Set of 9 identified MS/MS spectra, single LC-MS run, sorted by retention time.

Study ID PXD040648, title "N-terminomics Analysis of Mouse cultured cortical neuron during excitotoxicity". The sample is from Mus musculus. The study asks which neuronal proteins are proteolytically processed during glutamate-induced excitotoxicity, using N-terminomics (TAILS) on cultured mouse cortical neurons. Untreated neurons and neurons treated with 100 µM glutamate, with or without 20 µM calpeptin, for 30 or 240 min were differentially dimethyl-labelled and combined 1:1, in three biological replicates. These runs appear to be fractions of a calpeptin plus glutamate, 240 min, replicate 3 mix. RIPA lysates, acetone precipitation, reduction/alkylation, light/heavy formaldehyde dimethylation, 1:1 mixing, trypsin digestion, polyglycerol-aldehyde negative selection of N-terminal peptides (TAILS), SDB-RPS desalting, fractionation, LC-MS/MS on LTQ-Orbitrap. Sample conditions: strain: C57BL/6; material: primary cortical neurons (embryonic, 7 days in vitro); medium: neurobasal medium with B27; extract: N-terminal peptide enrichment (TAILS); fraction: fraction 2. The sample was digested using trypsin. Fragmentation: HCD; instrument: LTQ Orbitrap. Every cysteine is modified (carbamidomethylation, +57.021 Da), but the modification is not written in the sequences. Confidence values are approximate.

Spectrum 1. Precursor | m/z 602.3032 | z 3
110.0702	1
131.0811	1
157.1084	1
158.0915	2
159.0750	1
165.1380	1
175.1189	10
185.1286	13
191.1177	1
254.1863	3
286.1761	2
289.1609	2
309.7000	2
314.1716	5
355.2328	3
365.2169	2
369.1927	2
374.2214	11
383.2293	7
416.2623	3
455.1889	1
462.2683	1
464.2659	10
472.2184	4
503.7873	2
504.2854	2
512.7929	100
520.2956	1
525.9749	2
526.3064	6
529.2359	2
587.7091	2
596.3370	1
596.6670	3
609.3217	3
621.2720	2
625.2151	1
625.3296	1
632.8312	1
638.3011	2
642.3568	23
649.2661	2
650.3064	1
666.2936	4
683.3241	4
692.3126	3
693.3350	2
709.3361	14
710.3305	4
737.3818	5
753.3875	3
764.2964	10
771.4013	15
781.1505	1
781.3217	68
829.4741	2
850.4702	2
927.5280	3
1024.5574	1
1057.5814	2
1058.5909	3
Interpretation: RGEEGHDPK(+14.02)E(+14.02)PEQLR (90%)
Formula: C75H121N25O27 | Calculated mass: 1803.8864 Da | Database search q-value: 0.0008
Fragment matches: 512.79 y8 2+, 781.32 b7, 642.36 y5, 464.27 y7 2+, 175.12 y1, 764.30 b7-NH3, 383.23 internal PK(+14.02)E(+14.02), 737.38 internal PK(+14.02)E(+14.02)PEQ, 472.22 b4, 666.29 b6, 927.53 y7, 416.26 y3, 609.32 internal PK(+14.02)E(+14.02)PE, 529.24 b5, 286.18 internal K(+14.02)E(+14.02), 504.29 y8-H2O 2+ isotope, 503.79 y8-H2O 2+, 638.30 a6, 365.22 internal PK(+14.02)E(+14.02)-H2O, 158.09 y1-NH3, 649.27 b6-NH3, 110.07 immonium H, 625.33 y5-NH3, 455.19 b4-NH3, 157.11 y1-H2O

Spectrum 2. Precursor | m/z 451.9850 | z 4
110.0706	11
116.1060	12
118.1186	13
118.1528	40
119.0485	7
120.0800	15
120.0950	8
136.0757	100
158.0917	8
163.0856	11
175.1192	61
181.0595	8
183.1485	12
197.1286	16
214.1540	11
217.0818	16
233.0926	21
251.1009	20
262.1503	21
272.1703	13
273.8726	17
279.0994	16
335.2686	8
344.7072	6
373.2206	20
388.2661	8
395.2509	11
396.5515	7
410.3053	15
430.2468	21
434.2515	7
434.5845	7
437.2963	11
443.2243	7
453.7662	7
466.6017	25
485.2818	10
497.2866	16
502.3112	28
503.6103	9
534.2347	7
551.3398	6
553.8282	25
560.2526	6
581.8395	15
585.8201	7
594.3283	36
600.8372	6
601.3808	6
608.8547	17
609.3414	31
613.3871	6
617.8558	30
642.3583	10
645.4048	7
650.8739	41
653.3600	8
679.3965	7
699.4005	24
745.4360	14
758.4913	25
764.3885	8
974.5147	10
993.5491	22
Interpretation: YDEPLGK(+28.03)NDGSVNGK(+28.03)R (85%)
Formula: C77H125N23O27 | Calculated mass: 1803.9115 Da | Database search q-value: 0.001
Fragment matches: 136.08 immonium Y, 175.12 y1, 650.87 y12 2+, 594.33 y11 2+, 502.31 y4, 466.60 y13 3+, 699.40 y13 2+, 373.22 y7 2+, 251.10 a2, 279.10 b2, 745.44 y7, 214.15 internal GK(+28.03), 974.51 y9, 485.28 y4-NH3, 642.36 y12-NH3 2+, 388.27 y3, 653.36 internal PLGK(+28.03)ND, 158.09 y1-NH3, 443.22 internal GK(+28.03)ND, 434.58 y12 3+ isotope, 585.82 y11-NH3 2+, 396.55 y11 3+, 434.25 y12 3+, 344.71 y6 2+, 601.38 y5

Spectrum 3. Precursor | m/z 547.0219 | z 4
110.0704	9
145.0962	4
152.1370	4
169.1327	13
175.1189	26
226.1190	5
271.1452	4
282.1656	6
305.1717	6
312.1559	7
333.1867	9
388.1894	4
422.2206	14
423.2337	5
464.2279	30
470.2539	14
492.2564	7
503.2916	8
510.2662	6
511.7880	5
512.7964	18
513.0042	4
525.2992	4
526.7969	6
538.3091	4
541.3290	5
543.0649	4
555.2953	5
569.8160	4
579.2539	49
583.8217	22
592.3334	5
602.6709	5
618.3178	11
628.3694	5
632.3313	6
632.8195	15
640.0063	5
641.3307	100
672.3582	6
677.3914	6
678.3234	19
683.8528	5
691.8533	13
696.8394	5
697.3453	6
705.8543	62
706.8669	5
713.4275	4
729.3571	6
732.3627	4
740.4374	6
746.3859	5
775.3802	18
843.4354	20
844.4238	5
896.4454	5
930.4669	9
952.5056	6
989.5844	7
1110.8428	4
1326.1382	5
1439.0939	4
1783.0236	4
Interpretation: TAGRPGK(+28.03)ENINDEPVDMSAR (85%)
Formula: C89H149N29O33S | Calculated mass: 2184.0593 Da
Fragment matches: 641.33 b12 2+, 705.85 b13 2+, 579.25 y5, 464.23 y4, 175.12 y1, 583.82 b11 2+, 678.32 y6, 775.38 y7, 632.82 b12-NH3 2+, 470.25 b9 2+, 333.19 y3, 312.16 internal PVD, 697.35 b13-NH3 2+, 526.80 b10 2+, 632.33 b12-H2O 2+, 696.84 b13-H2O 2+, 145.10 a2, 388.19 y7 2+

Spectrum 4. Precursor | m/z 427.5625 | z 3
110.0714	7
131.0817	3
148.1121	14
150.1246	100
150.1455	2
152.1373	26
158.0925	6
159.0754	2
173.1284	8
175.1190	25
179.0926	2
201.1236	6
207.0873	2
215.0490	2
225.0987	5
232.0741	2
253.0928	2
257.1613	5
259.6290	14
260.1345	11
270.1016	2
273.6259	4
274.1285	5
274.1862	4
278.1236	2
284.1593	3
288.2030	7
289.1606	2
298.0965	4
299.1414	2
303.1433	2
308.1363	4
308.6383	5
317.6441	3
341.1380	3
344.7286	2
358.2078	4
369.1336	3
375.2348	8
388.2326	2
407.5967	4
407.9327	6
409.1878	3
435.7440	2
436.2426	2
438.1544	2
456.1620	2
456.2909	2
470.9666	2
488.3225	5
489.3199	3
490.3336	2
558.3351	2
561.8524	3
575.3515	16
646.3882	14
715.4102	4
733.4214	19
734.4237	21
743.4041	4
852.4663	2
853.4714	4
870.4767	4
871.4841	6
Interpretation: (+32.06)-FACHSASLTVR (90%)
Formula: C55H85[2H]4N17O16S | Calculated mass: 1279.6645 Da | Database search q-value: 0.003
Fragment matches: 152.14 a1, 175.12 y1, 733.42 y7, 575.35 y5, 646.39 y6, 375.23 y3, 110.07 immonium H, 158.09 y1-NH3, 257.16 y2-NH3, 488.32 y4, 870.48 y8, 274.19 y2, 715.41 y7-H2O, 358.21 y3-NH3, 369.13 internal ACH, 435.74 y8 2+, 852.47 y8-H2O

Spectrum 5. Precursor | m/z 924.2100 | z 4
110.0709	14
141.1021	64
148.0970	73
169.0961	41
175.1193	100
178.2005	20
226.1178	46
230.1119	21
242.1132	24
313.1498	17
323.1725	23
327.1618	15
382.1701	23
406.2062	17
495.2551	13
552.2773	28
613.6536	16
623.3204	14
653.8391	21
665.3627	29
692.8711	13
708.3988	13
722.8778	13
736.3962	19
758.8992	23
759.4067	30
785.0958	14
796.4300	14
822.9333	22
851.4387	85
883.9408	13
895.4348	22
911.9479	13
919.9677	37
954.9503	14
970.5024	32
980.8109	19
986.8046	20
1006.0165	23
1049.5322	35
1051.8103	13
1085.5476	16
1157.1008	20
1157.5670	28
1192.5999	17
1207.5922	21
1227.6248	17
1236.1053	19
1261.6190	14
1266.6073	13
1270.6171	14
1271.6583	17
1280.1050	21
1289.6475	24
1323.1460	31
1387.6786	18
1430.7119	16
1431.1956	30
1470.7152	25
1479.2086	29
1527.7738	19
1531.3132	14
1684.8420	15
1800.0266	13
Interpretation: APPQTQLPSGASSGTGSASATHGGAPLPGTRGPGASVHDR via the M+1 peak (90%)
Formula: C153H246N52O55 | Calculated mass: 3691.8051 Da | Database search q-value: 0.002
Fragment matches: 175.12 y1, 851.44 y18 2+, 141.10 a2, 226.12 internal PQ, 169.10 b2, 919.97 y19 2+, 1049.53 y22 2+, 970.50 y20 2+, 1323.15 y29 2+, 759.41 y15 2+ isotope, 665.36 internal PPQTQL, 1479.21 y33 2+, 552.28 internal PPQTQ, 1470.72 y33-NH3 2+, 1289.65 y13-NH3, 242.11 internal PSG, 1006.02 y21 2+, 758.90 y15 2+, 323.17 internal PPQ, 895.43 y9, 822.93 y17 2+, 1207.59 y26 2+, 230.11 internal QT, 653.84 y13 2+, 1236.11 y27 2+, 736.40 b7, 313.15 internal PSGA, 1192.60 y12-NH3, 613.65 y19 3+, 1430.71 y32 2+, 1684.84 y18-NH3, 110.07 immonium H, 1270.62 y28-H2O 2+, 623.32 b6, 1261.62 b14-H2O, 708.40 a7, 495.26 b5

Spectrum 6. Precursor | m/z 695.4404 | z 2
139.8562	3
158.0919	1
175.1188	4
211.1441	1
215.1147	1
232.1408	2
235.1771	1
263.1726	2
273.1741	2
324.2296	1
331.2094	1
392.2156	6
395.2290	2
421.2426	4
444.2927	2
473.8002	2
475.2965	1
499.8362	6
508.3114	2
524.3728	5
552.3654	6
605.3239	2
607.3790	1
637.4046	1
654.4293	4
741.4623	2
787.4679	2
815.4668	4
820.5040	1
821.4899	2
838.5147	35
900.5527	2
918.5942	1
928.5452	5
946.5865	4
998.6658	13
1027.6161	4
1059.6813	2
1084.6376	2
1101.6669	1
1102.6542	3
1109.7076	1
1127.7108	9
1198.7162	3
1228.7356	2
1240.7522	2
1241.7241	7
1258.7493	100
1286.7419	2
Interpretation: (+32.06)-VMEK(+32.06)PSPLLVGR (90%)
Formula: C63H104[2H]8N16O16S | Calculated mass: 1388.8665 Da | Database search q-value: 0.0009
Fragment matches: 1258.75 y11, 838.51 y8, 998.67 y9, 1127.71 y10, 1241.72 y11-NH3, 552.37 b4, 499.84 y9 2+, 392.22 b3, 524.37 a4, 175.12 y1, 421.24 internal MEK(+32.06), 946.59 b8, 654.43 y6, 1059.68 b9, 741.46 y7, 473.80 b8 2+, 508.31 internal PSPLL, 395.23 internal PSPL, 263.17 b2, 444.29 y4, 821.49 y8-NH3, 232.14 y2, 324.23 internal PLL, 1109.71 y10-H2O, 607.38 internal PSPLLV, 215.11 y2-NH3, 331.21 y3, 637.40 y6-NH3, 235.18 a2, 158.09 y1-NH3, 211.14 internal PL, 820.50 y8-H2O, 918.59 a8

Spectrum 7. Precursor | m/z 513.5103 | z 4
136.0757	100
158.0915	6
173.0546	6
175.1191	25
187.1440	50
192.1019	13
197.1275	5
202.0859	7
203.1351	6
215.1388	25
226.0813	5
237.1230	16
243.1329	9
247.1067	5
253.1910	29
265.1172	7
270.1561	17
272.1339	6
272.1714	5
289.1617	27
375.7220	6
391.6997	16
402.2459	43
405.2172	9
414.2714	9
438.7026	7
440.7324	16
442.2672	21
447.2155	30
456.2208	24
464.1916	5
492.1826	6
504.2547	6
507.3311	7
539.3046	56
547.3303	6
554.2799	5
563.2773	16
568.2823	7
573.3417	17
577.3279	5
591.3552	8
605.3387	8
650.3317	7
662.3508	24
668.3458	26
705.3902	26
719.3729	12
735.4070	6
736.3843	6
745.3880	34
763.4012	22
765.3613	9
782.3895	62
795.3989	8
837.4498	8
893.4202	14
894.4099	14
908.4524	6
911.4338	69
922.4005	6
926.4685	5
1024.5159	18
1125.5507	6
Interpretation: GDLK(+28.03)YGTYTLENEHLNR (85%)
Formula: C90H139N25O30 | Calculated mass: 2050.0120 Da | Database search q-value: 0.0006
Fragment matches: 136.08 immonium Y, 911.43 y7, 782.39 y6, 539.30 y4, 187.14 internal TL-CO, 402.25 y3, 745.39 b7-H2O, 447.22 y7-H2O 2+, 289.16 y2, 668.35 y5, 215.14 internal TL, 175.12 y1, 662.35 b6, 456.22 y7 2+, 763.40 b7, 442.27 b4, 1024.52 y8, 270.16 y4 2+, 391.70 y6 2+, 237.12 internal TY-CO, 893.42 y7-H2O, 894.41 y7-NH3, 765.36 y6-NH3, 414.27 a4, 243.13 internal LE, 650.33 y5-H2O, 265.12 internal TY, 158.09 y1-NH3, 272.13 y2-NH3, 173.05 b2, 735.41 a7, 908.45 b8-H2O, 247.11 internal TY-H2O, 554.28 y9-H2O 2+, 197.13 internal TL-H2O, 926.47 b8

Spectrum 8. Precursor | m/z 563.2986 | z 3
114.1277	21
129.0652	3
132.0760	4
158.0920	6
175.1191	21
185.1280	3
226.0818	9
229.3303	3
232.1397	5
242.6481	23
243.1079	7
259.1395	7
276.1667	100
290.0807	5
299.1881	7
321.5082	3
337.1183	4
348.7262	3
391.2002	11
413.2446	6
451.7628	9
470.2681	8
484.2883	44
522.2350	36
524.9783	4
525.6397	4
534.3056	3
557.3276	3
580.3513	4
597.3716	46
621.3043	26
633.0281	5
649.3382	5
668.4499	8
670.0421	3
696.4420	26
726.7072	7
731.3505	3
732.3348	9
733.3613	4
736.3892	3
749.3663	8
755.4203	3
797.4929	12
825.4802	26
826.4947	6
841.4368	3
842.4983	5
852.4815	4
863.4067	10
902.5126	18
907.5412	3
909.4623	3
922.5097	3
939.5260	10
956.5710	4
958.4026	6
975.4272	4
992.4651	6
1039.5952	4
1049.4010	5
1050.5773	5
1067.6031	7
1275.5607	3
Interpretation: IR(+28.03)ADIVENQVMDTR (85%)
Formula: C70H122N22O24S | Calculated mass: 1686.8723 Da | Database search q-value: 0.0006
Fragment matches: 276.17 y2, 597.37 b5, 484.29 b4, 522.24 y4, 621.30 y5, 825.48 b7, 696.44 b6, 242.65 b4 2+, 175.12 y1, 797.49 a7, 391.20 y3, 939.53 b8, 863.41 y7, 732.33 y6-NH3, 749.37 y6, 668.45 a6, 470.27 b8 2+, 243.11 internal NQ, 1067.60 b9, 259.14 y2-NH3, 299.19 b5 2+, 413.24 b7 2+, 158.09 y1-NH3, 992.47 y8, 1050.58 b9-NH3, 975.43 y8-NH3, 1039.60 a9, 580.35 b5-NH3, 731.35 y6-H2O, 534.31 b9 2+, 922.51 b8-NH3, 348.73 b6 2+

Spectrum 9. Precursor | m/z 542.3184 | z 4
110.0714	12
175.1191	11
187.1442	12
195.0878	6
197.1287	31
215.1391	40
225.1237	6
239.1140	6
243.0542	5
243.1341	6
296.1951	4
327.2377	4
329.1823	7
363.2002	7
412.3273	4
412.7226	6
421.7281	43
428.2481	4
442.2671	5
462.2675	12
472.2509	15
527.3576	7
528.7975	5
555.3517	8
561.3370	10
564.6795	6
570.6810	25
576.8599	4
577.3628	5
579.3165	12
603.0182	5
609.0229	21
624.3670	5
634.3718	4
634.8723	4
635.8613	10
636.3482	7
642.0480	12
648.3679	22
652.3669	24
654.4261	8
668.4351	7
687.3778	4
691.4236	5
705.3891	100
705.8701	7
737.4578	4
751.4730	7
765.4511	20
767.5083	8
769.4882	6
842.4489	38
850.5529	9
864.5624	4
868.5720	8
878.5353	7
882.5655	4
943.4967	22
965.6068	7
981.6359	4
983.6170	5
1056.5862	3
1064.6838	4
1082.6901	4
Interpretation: ELVDGK(+28.03)LILTLTHGSVVSTR (85%)
Formula: C96H168N26O30 | Calculated mass: 2165.2420 Da | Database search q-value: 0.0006
Fragment matches: 705.39 y7, 421.73 y8 2+, 215.14 a2, 842.45 y8, 570.68 y16 3+, 652.37 b6-H2O, 648.37 y6, 943.50 y9, 609.02 y17 3+, 765.45 b7-H2O, 472.25 y9 2+, 579.32 y11 2+, 462.27 y4, 110.07 immonium H, 642.05 y18 3+, 175.12 y1, 561.34 y5, 635.86 y12 2+, 878.54 b8-H2O, 363.20 y3, 329.18 internal DGK(+28.03), 225.12 b2-H2O, 195.09 internal HG, 239.11 internal TH, 243.13 b2, 412.72 y8-H2O 2+, 528.80 y10 2+, 442.27 internal DGK(+28.03)L, 687.38 y7-H2O, 428.25 internal VDGK(+28.03), 327.24 internal GK(+28.03)L, 1056.59 y10